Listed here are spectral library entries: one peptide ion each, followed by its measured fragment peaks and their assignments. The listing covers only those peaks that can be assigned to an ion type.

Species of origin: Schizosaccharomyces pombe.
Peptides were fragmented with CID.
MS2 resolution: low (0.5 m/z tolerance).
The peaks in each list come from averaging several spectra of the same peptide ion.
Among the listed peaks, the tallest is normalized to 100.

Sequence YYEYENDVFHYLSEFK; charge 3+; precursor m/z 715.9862
294.30:3% [y2] 299.20:17% [a2] 327.10:8% [b2] 456.30:3% [b3] 585.50:4% [y9(2+)] 643.10:2% [y10(2+)]
680.90:3% [b10(2+)] 700.10:9% [y11(2+)] 755.40:4% [y12-H2O(2+)] 764.60:10% [y12(2+)] 786.40:2% [y6] 787.40:1% [y6+i]
846.10:47% [y13(2+)] 901.70:32% [y14-H2O(2+)] 910.70:100% [y14(2+)] 927.20:2% [b14(2+)] 992.20:12% [y15(2+)]
Confidence in the match: secure